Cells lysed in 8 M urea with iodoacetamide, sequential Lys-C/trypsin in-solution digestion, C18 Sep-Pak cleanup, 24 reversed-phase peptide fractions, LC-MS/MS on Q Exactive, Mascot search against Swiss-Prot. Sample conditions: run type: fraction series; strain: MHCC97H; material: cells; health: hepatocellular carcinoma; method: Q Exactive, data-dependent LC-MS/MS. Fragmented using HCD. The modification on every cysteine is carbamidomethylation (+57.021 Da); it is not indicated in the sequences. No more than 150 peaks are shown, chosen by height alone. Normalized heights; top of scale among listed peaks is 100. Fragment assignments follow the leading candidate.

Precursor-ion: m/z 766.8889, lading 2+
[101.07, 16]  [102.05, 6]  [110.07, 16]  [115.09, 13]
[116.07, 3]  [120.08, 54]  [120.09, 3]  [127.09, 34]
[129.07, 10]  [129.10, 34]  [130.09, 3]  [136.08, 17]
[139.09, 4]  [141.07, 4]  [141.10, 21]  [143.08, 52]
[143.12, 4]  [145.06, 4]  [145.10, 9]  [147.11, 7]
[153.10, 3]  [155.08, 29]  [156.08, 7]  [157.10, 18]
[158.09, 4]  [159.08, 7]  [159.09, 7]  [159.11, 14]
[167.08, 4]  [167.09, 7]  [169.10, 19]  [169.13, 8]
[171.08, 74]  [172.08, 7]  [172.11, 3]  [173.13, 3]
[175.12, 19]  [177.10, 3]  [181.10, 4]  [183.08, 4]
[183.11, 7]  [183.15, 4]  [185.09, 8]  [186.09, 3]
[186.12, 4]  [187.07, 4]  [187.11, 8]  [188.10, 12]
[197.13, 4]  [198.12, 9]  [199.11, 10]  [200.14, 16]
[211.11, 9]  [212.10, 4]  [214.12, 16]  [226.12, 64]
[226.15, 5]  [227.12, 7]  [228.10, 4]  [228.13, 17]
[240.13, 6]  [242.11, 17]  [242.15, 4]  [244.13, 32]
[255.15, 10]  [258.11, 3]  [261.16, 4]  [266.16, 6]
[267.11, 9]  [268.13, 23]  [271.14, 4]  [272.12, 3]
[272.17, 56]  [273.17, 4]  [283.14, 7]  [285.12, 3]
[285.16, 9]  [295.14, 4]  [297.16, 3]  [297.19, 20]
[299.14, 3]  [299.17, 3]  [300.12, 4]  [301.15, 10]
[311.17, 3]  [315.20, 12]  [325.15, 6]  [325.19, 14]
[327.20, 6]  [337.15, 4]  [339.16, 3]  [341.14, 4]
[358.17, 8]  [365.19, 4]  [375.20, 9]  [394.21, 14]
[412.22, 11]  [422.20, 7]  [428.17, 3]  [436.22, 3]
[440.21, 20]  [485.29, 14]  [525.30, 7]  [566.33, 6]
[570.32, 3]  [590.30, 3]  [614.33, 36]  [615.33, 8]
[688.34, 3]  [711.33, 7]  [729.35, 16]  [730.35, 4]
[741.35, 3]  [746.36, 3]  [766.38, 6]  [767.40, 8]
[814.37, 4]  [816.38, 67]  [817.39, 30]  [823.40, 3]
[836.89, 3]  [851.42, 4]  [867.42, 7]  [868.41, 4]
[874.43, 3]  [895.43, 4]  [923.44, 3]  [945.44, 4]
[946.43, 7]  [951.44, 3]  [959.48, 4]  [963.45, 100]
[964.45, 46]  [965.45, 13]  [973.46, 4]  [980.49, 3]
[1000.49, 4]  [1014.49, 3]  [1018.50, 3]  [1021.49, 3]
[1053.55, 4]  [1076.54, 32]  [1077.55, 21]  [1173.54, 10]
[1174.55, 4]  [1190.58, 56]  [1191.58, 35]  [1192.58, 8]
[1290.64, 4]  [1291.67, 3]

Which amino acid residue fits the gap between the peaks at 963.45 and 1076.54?
The spacing of 113.09 matches leucine or isoleucine (L/I), whose residue mass is 113.08.

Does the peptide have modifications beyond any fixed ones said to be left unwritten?
No, none.

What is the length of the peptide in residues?
Number of residues: 14.

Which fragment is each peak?
102.05 immonium E | 120.08 immonium F | 129.10 a2 | 139.09 b2-18 | 145.06 int. GS | 157.10 b2 | 158.09 y1-17 | 159.11 int. SV-28 | 169.10 int. SV-18 | 169.13 int. VP-28 | 175.12 y1 | 186.12 int. VN-28 | 187.11 int. SV | 197.13 int. VP | 200.14 int. NL-28 | 214.12 int. VN | 226.12 b3-18 | 227.12 b3-18 iso1 | 228.13 int. NL | 244.13 b3 | 255.15 y2-17 | 272.17 y2 | 273.17 y2 iso1 | 283.14 int. SVN-18 | 301.15 int. SVN | 311.17 int. NVP | 325.19 b4-18 | 327.20 int. VNL | 358.17 int. GSVN | 375.20 int. NLF | 440.21 b5-17 | 485.29 y4 | 614.33 y5 | 615.33 y5 iso1 | 729.35 y6 | 730.35 y6 iso1 | 816.38 y7 | 817.39 y7 iso1 | 945.44 y8-18 | 946.43 y8-17 | 963.45 y8 | 964.45 y8 iso1 | 965.45 y8 iso2 | 1076.54 y9 | 1077.55 y9 iso1 | 1190.58 y10 | 1191.58 y10 iso1 | 1192.58 y10 iso2

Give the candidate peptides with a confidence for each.
VGSVNLFSDENVPR, firm

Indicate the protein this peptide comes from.
Myb-binding protein 1A (MYBBP1A, Q9BQG0), residues 233 to 246.

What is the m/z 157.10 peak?
The signal at m/z 157.10 is annotated b2: the first 2 residues (VG), charge 1+.

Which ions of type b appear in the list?
b2 and b3.

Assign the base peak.
Ion y8 is the peak at m/z 963.45: the last 8 residues (FSDENVPR), charge 1+.